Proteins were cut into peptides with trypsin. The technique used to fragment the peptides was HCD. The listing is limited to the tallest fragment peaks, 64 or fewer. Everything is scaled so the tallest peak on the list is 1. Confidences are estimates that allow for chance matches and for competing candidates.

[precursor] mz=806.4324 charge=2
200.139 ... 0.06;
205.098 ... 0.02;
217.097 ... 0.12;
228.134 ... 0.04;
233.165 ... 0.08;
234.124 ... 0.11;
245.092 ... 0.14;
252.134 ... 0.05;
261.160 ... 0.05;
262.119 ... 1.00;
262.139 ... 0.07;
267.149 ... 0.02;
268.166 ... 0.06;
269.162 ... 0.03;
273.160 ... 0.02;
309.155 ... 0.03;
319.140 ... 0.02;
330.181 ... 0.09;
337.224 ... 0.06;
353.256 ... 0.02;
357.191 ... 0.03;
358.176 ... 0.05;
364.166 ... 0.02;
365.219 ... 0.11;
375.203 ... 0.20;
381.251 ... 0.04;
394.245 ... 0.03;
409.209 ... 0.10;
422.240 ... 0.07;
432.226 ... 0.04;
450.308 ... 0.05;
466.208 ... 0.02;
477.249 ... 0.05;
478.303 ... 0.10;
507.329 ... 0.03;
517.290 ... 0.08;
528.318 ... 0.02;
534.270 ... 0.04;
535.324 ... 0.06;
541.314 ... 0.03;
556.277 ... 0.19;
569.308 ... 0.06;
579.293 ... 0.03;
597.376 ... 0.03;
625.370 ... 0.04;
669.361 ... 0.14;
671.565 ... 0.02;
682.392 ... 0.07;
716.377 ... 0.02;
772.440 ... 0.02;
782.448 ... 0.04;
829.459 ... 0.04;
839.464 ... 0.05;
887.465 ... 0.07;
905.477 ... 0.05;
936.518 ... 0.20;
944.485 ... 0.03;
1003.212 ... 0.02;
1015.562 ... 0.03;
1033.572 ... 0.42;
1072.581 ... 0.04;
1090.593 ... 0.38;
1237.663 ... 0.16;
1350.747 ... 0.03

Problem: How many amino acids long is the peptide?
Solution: The peptide has 14 residues.

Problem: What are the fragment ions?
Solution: [(262.139, "y2"), (409.209, "y3"), (556.277, "y4"), (669.361, "y5"), (782.448, "y6"), (839.464, "y7"), (936.518, "y8"), (1033.572, "y9"), (517.290, "y9++"), (1090.593, "y10"), (1237.663, "y11"), (262.119, "b2"), (375.203, "b3"), (579.293, "b5"), (1015.562, "y9-H2O"), (1072.581, "y10-H2O"), (245.092, "b2-NH3"), (357.191, "b3-H2O"), (358.176, "b3-NH3"), (234.124, "a2"), (200.139, "internal NL-CO"), (205.098, "internal FG"), (228.134, "internal NL"), (233.165, "internal LF-CO"), (252.134, "internal GPP"), (261.160, "internal LF"), (268.166, "internal PGI"), (309.155, "internal GPPG"), (365.219, "internal PPGI"), (381.251, "internal PGII"), (432.226, "internal NLFG"), (478.303, "internal PPGII"), (528.318, "internal PGIIF"), (625.370, "internal PPGIIF")]

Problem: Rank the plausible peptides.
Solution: FNLFGPPGIIFFDK
Certainty: 0.99

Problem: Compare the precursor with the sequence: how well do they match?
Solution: Theoretical m/z 806.4321; mass error +0.3 ppm.

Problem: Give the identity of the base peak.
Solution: m/z 262.119 is b2: the first 2 residues (FN), charge 1+.